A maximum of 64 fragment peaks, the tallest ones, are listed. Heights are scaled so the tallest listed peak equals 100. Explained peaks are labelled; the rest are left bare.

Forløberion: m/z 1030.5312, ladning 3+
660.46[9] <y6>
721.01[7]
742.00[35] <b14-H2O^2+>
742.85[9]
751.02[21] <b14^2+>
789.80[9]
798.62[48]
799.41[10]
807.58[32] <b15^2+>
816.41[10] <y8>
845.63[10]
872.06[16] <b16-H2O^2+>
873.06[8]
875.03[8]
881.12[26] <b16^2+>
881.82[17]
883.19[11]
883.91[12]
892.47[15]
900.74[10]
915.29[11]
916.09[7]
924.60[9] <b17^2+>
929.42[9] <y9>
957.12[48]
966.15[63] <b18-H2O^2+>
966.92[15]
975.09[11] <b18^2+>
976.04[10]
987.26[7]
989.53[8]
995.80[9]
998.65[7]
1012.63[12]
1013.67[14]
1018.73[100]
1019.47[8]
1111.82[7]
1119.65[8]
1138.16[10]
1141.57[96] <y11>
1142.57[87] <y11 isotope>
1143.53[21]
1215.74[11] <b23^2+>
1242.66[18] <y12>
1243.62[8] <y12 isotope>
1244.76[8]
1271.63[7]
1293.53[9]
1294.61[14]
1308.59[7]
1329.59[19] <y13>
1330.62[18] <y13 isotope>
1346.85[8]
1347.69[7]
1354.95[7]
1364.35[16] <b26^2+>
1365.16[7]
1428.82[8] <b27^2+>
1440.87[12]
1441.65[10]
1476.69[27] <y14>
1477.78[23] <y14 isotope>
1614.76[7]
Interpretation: AGATNEESLHFLETIFSTPDLGVLALESK (0.90)
Modifications: none
Mass error: +3.7 ppm
Matched intensity: 50%
Measured neutral mass: 3088.572 Da
Order taken from the database: A1-T14, P19-D20, G22-V23, L24-L26, S28-K29

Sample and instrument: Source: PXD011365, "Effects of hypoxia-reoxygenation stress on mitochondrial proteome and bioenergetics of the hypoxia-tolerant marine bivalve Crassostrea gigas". organism=Magallana gigas. Experimental condition: material: gill mitochondria; extract: phosphoprotein-enriched mitochondrial proteins. enzyme=trypsin. Fragment masses are of low resolution, good to about 0.5 m/z.